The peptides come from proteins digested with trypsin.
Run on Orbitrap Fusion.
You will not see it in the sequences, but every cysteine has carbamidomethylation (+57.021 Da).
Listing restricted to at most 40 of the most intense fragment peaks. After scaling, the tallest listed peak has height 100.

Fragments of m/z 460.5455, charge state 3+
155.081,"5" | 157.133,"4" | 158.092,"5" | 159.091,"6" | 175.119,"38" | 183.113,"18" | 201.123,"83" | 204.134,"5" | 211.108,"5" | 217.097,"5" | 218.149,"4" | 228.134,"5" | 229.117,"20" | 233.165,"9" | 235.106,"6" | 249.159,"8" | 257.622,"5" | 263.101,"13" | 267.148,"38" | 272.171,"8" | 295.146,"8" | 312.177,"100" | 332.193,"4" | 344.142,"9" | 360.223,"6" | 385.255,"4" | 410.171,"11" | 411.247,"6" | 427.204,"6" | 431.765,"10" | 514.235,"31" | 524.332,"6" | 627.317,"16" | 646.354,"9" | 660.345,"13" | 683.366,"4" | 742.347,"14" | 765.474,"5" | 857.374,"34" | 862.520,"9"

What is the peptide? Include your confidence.
FFDIDDISDHR [99%]

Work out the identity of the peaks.
y2 312.177 | internal IS 201.123 | a2 267.148 | y1 175.119 | y7 857.374 | y4 514.235 | internal DI 229.117 | internal IS-H2O 183.113 | y5 627.317 | y6 742.347 | internal FD 263.101 | b3 410.171 | internal DID 344.142 | b2 295.146 | y3 427.204 | internal FD-CO 235.106 | y1-NH3 158.092 | y4(2+) 257.622

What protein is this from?
3-mercaptopyruvate sulfurtransferase (SPO3719, Q5LM45, Ruegeria pomeroyi), residues 53 to 63.

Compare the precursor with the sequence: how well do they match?
The expected m/z is 460.5457, making the error -0.5 ppm.

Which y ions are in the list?
y1, y2, y3, y4, y5, y6 and y7.

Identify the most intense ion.
m/z 312.177, ion y2, the last 2 residues (HR), charge 1+.